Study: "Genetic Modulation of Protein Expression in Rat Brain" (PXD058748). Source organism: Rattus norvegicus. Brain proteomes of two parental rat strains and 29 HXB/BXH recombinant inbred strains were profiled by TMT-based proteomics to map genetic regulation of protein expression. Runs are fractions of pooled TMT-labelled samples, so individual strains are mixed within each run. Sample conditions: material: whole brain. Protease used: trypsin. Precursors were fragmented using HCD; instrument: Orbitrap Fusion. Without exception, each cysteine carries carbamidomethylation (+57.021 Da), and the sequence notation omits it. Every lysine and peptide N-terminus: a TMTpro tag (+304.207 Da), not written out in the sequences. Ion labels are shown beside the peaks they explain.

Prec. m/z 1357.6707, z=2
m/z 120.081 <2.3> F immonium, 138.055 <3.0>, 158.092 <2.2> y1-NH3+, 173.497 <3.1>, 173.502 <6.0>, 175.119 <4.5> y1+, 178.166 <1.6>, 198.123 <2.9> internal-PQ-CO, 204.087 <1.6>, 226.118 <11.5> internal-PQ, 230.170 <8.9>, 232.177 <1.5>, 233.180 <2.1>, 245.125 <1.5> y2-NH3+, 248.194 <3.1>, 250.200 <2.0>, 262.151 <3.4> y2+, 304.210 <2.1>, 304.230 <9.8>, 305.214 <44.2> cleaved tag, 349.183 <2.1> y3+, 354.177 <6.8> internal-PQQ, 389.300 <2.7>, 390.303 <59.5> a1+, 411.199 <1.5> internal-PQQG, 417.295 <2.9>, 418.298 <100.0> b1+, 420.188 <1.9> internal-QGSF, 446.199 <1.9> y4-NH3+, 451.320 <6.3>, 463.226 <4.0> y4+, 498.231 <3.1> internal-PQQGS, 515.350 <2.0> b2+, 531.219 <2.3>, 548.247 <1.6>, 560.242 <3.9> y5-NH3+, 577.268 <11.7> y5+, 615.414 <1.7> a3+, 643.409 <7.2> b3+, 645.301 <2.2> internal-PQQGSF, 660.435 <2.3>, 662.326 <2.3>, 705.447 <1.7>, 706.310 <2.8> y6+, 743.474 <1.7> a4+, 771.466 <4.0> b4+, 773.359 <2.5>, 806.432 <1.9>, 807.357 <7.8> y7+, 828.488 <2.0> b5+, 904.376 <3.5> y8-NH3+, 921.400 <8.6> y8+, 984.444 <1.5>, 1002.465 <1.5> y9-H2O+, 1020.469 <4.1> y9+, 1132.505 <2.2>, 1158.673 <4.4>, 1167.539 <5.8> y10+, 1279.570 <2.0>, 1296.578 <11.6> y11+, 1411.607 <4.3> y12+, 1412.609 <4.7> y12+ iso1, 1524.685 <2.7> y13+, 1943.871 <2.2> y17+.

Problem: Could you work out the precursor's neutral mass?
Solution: Neutral mass: 2713.327 Da; formula: (m/z − 1.00728) × 2.

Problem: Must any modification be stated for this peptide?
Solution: No.

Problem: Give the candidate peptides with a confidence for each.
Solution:
1. LPQQGSFQIDEFVNTENNSSR, probability 0.99

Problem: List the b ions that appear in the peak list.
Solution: b1, b2, b3, b4 and b5.

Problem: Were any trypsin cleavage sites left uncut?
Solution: Count: 0.